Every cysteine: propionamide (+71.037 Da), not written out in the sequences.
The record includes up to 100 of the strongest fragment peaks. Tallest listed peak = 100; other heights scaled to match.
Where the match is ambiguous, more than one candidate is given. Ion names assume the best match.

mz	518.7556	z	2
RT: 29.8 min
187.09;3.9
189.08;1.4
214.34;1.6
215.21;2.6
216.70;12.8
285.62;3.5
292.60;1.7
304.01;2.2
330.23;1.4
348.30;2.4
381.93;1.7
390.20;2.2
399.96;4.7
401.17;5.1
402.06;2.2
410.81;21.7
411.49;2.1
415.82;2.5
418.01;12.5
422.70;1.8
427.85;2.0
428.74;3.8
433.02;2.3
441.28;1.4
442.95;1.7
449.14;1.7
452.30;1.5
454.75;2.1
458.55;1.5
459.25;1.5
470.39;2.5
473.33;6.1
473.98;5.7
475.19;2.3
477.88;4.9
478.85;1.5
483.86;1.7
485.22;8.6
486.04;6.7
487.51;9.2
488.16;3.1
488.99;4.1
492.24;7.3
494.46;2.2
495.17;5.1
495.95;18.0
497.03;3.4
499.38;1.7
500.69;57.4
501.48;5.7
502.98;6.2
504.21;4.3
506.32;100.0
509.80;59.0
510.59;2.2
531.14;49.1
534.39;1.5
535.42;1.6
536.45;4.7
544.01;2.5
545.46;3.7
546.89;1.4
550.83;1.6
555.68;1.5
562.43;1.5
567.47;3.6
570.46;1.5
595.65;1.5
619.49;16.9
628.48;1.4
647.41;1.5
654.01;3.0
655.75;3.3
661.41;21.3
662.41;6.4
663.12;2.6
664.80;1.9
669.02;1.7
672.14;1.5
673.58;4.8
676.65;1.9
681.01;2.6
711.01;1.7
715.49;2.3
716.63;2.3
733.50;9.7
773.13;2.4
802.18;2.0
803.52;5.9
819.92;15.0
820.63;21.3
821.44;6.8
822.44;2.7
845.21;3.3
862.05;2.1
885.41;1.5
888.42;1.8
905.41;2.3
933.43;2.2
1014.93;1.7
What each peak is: {"506.32": "y4", "619.49": "y5 +L", "733.50": "y6 +N", "820.63": "y7 +S", "410.81": "y7(2+)", "304.01": "b3 +DTS", "418.01": "b4 +N", "531.14": "b5 +L", "803.52": "y7-NH3", "401.17": "b4-NH3", "509.80": "precursor-H2O(2+)", "821.44": "y7+i"}
Best match: DTSNLPAYR
Confidence in the match: 99%
PTMs: none; Molecular formula: C44H69N13O16; Calculated monoisotopic mass: 1035.4985 Da; Share of listed intensity explained: 46%; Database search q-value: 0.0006; From protein: Branched-chain amino acid ABC transporter substrate-binding protein (Defa_08580, A0ABQ0E7C3); Location: 276-284; Observed mass: 1035.497 Da; Order not fixed by the main ion series: D1-T2, P6-R9

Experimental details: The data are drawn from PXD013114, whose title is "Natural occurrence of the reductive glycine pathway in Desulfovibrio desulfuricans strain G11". Origin (species): Desulfovibrio falkowii. Experimental condition: strain: G11 (DSM 7057); material: cells; medium: heterotrophic (acetate/H2/CO2/sulphate); time: late exponential phase. Cleavage enzyme: trypsin. Run on LTQ Orbitrap, fragmented with CID. MS2 resolution: low (0.5 m/z tolerance).